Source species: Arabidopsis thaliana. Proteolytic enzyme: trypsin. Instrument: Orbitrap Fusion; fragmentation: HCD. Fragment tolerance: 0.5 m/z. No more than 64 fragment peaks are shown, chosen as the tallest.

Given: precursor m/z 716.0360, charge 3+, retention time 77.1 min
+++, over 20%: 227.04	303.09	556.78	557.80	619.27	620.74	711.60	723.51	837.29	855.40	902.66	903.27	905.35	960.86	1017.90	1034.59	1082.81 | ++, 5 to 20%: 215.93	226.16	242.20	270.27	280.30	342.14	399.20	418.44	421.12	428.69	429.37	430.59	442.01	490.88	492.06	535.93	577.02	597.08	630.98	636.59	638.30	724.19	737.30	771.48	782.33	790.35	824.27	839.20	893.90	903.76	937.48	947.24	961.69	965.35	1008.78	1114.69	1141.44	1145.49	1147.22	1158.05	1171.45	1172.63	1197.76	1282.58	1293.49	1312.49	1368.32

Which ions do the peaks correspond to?
227.04 is b2 | 303.09 is y2 | 342.14 is b3 | 556.78 is b9++ | 723.51 is y6 | 837.29 is b7 | 903.27 is y15++ | 937.48 is y8 | 960.86 is y16++ | 965.35 is b8 | 1034.59 is y9

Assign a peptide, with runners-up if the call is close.
LLDPIREQFPTISFADFH
Assignment confidence: 99%

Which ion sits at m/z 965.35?
The signal at m/z 965.35 is annotated b8: the first 8 residues (LLDPIREQ), charge 1+.

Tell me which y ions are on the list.
y2, y6, y8, y9, y15 and y16.

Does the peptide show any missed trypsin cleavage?
The missed-cleavage count is 1, with no cut after R6.